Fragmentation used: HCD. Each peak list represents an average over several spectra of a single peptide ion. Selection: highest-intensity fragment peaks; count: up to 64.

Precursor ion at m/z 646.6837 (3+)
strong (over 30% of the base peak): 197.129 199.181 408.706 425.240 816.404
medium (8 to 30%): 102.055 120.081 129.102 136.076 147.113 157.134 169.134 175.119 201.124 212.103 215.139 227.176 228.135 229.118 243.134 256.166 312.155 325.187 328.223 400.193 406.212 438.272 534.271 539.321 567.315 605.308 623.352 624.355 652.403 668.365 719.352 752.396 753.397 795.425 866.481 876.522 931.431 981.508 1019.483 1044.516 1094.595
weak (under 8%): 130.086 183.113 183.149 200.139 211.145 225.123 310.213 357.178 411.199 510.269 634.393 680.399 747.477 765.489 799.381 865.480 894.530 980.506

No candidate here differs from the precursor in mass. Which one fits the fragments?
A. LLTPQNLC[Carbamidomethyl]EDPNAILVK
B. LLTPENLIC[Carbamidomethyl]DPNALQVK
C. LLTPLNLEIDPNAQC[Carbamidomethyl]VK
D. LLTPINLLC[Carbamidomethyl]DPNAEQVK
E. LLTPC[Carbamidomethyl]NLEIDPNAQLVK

C (LLTPLNLEIDPNAQC[Carbamidomethyl]VK). Per candidate, the matched b and y ions number 3 for A, 6 for B, 14 for C, 5 for D and 3 for E.

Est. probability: 99%
Peaks accounted for: 816.40: y7 | 408.71: y7++ | 197.13: internal LT-H2O | 199.18: a2 | 227.18: b2 | 931.43: y8 | 325.19: internal PLN | 719.35: y6 | 605.31: y5 | 147.11: y1 | 1044.52: y9 | 406.21: y3 | 243.13: internal LE | 567.32: internal PLNLE | 129.10: y1-H2O | 652.40: b6 | 102.06: imm(E) | 438.27: internal PLNL | 229.12: internal ID | 328.22: b3 | 212.10: internal PN | 215.14: internal LT | 534.27: y4 | 228.14: internal LN | 400.19: y7-NH3++ | 876.52: b8-H2O | 201.12: internal ID-CO | 765.49: b7 | 634.39: b6-H2O | 894.53: b8 | 130.09: y1-NH3 | 747.48: b7-H2O | 183.15: internal PL-CO | 225.12: internal LE-H2O | 200.14: internal LN-CO | 357.18: internal NLE | 799.38: y7-NH3 | 211.15: internal PL | 411.20: internal PNAQ | 680.40: internal PLNLEI | 310.21: b3-H2O